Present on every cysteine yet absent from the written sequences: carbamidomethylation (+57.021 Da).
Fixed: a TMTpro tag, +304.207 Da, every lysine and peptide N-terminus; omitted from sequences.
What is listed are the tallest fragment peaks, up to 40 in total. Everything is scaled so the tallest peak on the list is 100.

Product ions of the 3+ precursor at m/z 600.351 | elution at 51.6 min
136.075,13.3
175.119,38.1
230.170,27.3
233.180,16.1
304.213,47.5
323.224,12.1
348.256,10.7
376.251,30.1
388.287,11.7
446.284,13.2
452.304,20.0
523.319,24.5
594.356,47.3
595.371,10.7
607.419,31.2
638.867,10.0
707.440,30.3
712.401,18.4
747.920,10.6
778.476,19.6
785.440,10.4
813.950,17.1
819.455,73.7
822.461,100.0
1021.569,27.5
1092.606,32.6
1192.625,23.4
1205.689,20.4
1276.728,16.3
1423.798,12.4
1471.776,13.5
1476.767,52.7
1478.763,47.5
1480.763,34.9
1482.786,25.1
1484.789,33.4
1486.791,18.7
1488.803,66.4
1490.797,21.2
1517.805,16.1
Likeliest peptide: AFALAGNQDKR [99%]
Mods: only the fixed ones; Elemental formula: C67[13C]14H133N19[15N]4O22; Monoisotopic mass: 1798.0347 Da; Matched intensity: 40%; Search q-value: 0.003; Cleavage: one end was not made by the enzyme
Interpreted peaks: 175.119 y1, 607.419 y2, 304.213 y2^2, 1021.569 y6, 1092.606 y7, 1205.689 y8, 1276.728 y9, 638.867 y9^2, 1423.798 y10, 712.401 y10^2, 376.251 b1, 523.319 b2, 594.356 b3, 707.440 b4, 778.476 b5, 1192.625 b9, 348.256 a1

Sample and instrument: Sample from Homo sapiens. Protein cleavage by trypsin. Fragment spectra were generated by HCD and measured on Orbitrap Exploris 480.